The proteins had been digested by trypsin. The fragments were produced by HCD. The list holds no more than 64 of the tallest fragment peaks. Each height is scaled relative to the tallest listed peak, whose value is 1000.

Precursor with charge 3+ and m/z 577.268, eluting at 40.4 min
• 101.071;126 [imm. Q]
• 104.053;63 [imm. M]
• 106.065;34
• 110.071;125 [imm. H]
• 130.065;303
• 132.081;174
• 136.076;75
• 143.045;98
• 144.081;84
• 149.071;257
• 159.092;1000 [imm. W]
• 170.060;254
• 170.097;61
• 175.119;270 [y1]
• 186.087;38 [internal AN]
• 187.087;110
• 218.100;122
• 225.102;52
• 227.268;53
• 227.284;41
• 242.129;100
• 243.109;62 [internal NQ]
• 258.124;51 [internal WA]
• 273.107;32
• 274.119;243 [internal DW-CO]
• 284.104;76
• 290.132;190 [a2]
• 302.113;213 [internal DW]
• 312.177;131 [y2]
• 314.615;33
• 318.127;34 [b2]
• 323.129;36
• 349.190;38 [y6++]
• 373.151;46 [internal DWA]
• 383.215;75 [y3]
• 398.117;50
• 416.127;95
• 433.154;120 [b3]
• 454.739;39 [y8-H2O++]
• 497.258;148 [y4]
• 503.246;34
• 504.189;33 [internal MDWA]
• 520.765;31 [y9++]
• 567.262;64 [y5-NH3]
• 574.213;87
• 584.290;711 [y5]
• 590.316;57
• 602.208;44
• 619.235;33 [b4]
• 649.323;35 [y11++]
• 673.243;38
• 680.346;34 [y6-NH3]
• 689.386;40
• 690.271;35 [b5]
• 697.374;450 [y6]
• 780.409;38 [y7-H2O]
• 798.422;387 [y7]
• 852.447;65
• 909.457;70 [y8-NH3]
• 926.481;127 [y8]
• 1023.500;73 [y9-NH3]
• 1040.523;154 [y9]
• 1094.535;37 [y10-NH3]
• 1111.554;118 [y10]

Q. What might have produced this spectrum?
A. WMDWANQTLSNAHR
Chance of being right: 99%
Not ruled out: none in contention